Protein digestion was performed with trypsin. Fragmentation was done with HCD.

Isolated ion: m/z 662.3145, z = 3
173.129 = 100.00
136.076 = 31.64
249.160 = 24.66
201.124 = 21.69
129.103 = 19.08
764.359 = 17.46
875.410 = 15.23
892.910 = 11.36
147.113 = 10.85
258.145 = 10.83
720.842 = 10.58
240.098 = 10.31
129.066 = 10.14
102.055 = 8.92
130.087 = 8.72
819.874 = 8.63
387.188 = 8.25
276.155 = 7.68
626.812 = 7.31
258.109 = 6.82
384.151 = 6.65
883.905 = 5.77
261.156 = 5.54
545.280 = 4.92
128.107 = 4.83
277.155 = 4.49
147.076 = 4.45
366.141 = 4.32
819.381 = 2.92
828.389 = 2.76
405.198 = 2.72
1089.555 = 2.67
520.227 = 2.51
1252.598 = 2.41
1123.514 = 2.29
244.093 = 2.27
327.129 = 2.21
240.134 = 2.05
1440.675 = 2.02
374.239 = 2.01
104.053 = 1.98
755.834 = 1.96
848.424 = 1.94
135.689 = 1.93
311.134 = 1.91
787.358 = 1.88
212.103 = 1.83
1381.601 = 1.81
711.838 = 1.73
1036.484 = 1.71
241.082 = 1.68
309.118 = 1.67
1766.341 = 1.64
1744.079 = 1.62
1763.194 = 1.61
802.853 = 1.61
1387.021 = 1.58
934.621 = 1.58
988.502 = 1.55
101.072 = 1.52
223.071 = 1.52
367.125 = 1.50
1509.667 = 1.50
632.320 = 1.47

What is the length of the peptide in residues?
A total of 17 residues.

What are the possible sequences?
SIEQSGMYGVREKDEEK
How sure: 0.99
Lower-ranked matches: -

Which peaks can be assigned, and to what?
173.129,a2
136.076,Imm-Y
201.124,b2
129.103,y1-H2O
764.359,y13++
892.910,y15++
147.113,y1
258.145,y2-H2O
720.842,y12++
240.098,int EQ-H2O
102.055,Imm-E
130.087,y1-NH3
819.874,y14-NH3++
387.188,y3-H2O
276.155,y2
626.812,y10++
258.109,int EQ
883.905,y15-H2O++
545.280,y9++
819.381,y14-H2O++
828.389,y14++
405.198,y3
1089.555,y9
520.227,y4
1440.675,y12
104.053,Imm-M
711.838,y12-H2O++
101.072,Imm-Q

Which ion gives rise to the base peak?
m/z 173.129 corresponds to a2, i.e. the first 2 residues (SI), charge 1+, minus CO.

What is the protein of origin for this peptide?
Protein CEBPZOS (Cebpzos, Q8BTE5), residues 58 to 74.

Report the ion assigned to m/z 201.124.
The signal at m/z 201.124 is annotated b2: the first 2 residues (SI), charge 1+.

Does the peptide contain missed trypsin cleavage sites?
Count: 2. Location: after R11 and K13.